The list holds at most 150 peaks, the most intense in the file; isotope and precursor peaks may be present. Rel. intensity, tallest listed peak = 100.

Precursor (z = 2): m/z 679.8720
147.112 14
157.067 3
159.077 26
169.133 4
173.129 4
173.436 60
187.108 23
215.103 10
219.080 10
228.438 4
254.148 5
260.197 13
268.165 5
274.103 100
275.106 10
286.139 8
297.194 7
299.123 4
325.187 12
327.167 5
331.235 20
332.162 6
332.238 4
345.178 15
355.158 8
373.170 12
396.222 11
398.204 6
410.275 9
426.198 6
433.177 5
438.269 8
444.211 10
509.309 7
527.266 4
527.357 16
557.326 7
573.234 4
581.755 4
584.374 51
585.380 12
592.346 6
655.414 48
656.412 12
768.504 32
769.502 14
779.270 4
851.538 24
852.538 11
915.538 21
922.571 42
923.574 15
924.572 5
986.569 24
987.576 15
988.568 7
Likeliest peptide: SADVAM[+15.9949]LAGPVALK (99%)
PTMs: oxidation on M6
Chemical formula: C59H103N15O19S
Calculated monoisotopic mass: 1357.7275 Da
Cleavages seen: 11 of 13
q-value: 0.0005
Protein: ABC-type transport system,alkanesulfonates-family extracellular solute-binding protein (ssuA, Q18C04)
Assignments:
147.112	y1
159.077	b2
187.108	DV-28 internal
215.103	DV internal
219.080	AM[+15.9949] internal
254.148	GPV internal
260.197	y2
268.165	PVA internal
274.103	b3
275.106	b3+i
286.139	ADV internal
325.187	AGPV internal
331.235	y3
332.162	AM[+15.9949]L internal
332.238	y3+i
345.178	a4
355.158	b4-18
373.170	b4
426.198	b5-18
433.177	DVAM[+15.9949] internal
444.211	b5
527.357	y5
573.234	b6-18
584.374	y6
585.380	y6+i
655.414	y7
656.412	y7+i
768.504	y8
769.502	y8+i
851.538	y9-64
852.538	y9-64+i
915.538	y9
922.571	y10-64
923.574	y10-64+i
924.572	y10-64+2i
986.569	y10
987.576	y10+i

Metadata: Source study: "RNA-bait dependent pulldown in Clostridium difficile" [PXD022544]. Origin (species): Clostridioides difficile 630. Bait RNAs coupled to adaptor-biotin streptavidin Dynabeads M-270; lysate applied, washed, eluted with LDS sample buffer; LC-MS/MS on Orbitrap Fusion. Experimental condition: strain: 630; material: cell lysate; extract: RNA-bait pull-down eluate (streptavidin beads). Digested with trypsin. Precursors were fragmented using HCD; instrument: Orbitrap Fusion.